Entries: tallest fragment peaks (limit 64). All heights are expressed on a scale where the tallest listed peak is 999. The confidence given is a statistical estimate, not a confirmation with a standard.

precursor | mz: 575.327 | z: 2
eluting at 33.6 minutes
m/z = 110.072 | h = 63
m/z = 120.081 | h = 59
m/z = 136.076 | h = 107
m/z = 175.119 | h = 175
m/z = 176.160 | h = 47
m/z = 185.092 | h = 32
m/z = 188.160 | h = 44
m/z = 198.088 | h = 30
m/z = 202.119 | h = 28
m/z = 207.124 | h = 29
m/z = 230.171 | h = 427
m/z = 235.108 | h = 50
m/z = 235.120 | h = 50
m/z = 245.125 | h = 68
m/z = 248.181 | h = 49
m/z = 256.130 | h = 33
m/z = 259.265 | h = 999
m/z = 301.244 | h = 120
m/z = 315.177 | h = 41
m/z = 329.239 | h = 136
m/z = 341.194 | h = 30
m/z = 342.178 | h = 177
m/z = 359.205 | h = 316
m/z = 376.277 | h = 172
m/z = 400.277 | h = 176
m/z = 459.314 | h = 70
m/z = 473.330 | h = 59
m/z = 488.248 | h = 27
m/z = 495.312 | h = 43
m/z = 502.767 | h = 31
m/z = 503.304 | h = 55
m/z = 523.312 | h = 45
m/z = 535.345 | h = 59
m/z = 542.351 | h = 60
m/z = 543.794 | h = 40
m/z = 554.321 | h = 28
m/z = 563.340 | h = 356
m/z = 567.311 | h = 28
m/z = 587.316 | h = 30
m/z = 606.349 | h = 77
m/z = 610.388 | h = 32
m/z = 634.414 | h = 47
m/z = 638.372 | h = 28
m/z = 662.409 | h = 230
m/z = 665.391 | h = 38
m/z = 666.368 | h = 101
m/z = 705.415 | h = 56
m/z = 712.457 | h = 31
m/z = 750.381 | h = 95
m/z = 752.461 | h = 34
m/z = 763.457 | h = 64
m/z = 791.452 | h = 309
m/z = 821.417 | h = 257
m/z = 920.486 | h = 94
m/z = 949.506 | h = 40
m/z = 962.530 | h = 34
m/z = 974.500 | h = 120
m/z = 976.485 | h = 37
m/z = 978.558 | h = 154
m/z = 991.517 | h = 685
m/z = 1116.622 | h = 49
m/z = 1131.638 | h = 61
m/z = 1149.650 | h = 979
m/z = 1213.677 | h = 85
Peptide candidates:
1. [+229.1629]-VAYVEPSR (high)
Modified residues: a TMT 6/10/11-plex tag on the N-terminus
Calculated monoisotopic mass: 1148.6393 Da
Matched intensity: 51%
Bonds covered: 6 of 7
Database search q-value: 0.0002
Protein: Glycine--tRNA ligase alpha subunit (glyQ, P54380)
Protein positions: 50-57
Observed mass: 1148.639 Da
Stretches of unproven order: P6-S7
Peaks accounted for: 136.076 Imm-Y | 175.119 y1 | 230.171 whole tag | 245.125 y2-NH3 | 301.244 a1 | 329.239 b1 | 341.194 y3-H2O | 342.178 y3-NH3 | 359.205 y3 | 400.277 b2 | 488.248 y4 | 535.345 a3 | 563.340 b3 | 587.316 y5 | 634.414 a4 | 662.409 b4 | 750.381 y6 | 763.457 a5 | 791.452 b5 | 821.417 y7 | 1149.650 precursor

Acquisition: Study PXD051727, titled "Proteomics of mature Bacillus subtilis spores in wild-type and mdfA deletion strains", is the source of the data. Source species: Bacillus subtilis PY79. Recorded for this sample: strain: PY79; material: mature spores; extract: high pH reversed-phase peptide fraction; fraction: 2. The proteins had been digested by trypsin. Mass spectrometer: Orbitrap Fusion.